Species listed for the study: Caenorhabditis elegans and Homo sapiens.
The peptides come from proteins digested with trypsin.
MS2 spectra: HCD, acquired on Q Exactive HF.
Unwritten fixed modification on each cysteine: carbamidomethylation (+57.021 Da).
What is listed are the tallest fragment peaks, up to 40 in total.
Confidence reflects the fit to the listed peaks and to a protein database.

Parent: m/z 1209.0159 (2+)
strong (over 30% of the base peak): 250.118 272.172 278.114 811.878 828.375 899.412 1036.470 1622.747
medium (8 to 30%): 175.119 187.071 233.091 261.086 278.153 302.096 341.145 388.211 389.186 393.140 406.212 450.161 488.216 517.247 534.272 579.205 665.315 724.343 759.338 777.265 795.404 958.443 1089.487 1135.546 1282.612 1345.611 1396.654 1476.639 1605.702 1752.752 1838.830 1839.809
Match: NYDGESEPENFVHAYMQQMK [99%]
Modifications: none | Molecular formula: C104H149N27O36S2 | Monoisotopic mass: 2416.0100 Da | Error: +3.0 ppm | Explained intensity: 76% | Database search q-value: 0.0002 | Neutral mass: 2416.017 Da | Order not fixed by the main ion series: N1-Y2, S6-E7, P8-E9, M19-K20
Marked peaks: 278.153 is y(2) | 406.212 is y(3) | 534.272 is y(4) | 665.315 is y(5) | 828.375 is y(6) | 899.412 is y(7) | 1036.470 is y(8) | 1135.546 is y(9) | 1282.612 is y(10) | 1396.654 is y(11) | 1622.747 is y(13) | 811.878 is y(13)^2 | 1838.830 is y(15) | 278.114 is b(2) | 393.140 is b(3) | 450.161 is b(4) | 579.205 is b(5) | 389.186 is y(3)-NH3 | 517.247 is y(4)-NH3 | 261.086 is b(2)-NH3 | 777.265 is b(7)-H2O | 250.118 is a(2) | 187.071 is internal GE | 302.096 is internal DGE | 341.145 is internal PEN | 488.216 is internal PENF | 724.343 is internal PENFVH